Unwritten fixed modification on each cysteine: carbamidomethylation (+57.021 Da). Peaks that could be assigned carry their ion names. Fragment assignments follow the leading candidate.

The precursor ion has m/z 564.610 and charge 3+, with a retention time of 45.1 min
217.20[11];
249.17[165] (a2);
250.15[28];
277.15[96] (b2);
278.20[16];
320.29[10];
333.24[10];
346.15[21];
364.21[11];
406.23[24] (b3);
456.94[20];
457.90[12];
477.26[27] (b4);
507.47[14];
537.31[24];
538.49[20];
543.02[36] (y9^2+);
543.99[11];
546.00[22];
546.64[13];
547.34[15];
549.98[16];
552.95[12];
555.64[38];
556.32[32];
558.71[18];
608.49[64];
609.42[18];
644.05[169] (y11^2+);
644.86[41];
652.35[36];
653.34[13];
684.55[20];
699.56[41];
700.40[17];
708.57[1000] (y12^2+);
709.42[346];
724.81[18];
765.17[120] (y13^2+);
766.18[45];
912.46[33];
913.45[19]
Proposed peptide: YLEAMAVIEHMQEK - firm
Modifications: none
Elemental formula: C74H118N18O23S2
Calculated mass: 1690.8059 Da
Precursor neutral mass: 1690.808 Da

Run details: The sample: run type: standard; material: synthetic tryptic peptide pool. MS2 spectra: CID, acquired on Orbitrap Fusion ETD. Fragments were measured at unit resolution, so match them within 0.5 m/z. Material: synthetic peptides.